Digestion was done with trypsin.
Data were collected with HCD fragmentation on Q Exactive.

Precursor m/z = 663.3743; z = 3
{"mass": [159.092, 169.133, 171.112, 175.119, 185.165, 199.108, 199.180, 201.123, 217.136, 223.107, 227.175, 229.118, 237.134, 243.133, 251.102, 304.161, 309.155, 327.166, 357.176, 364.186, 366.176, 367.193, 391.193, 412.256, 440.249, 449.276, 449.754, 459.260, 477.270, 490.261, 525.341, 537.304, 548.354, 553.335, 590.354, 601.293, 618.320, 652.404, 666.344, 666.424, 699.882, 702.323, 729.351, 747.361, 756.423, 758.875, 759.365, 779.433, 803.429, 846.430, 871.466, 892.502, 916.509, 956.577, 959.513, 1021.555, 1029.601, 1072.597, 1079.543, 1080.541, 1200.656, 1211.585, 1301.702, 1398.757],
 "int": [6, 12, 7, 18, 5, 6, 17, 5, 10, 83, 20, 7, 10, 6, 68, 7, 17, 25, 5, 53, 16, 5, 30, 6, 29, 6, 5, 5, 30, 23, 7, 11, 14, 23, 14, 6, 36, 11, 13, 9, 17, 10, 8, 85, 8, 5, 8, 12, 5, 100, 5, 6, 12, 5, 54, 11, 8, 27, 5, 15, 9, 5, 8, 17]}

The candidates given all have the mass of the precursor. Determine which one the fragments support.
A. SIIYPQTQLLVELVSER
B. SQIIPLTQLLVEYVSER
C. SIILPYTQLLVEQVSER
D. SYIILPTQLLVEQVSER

D fits best. b and y ions matched in the spectrum: 8 for A, 6 for B, 14 for C and 20 for D.

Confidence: confident
Peak labels: 171.11 is internal-PT-CO, 175.12 is y(1), 199.11 is internal-PT, 199.18 is internal-II-CO, 201.12 is internal-VE-CO, 223.11 is a(2), 227.18 is internal-II, 229.12 is internal-VE, 251.10 is b(2), 304.16 is y(2), 309.16 is internal-PTQ-H2O, 327.17 is internal-PTQ, 357.18 is internal-VEQ, 364.19 is b(3), 391.19 is y(3), 440.25 is internal-LPTQ, 449.28 is a(4), 459.26 is b(4)-H2O, 477.27 is b(4), 490.26 is y(4), 553.34 is internal-PTQLL, 590.35 is b(5), 601.29 is y(5)-NH3, 618.32 is y(5), 652.40 is internal-PTQLLV, 699.88 is y(12) 2+, 729.35 is y(6)-H2O, 747.36 is y(6), 756.42 is y(13) 2+, 846.43 is y(7), 916.51 is b(8), 959.51 is y(8), 1029.60 is b(9), 1072.60 is y(9), 1200.66 is y(10), 1301.70 is y(11), 1398.76 is y(12)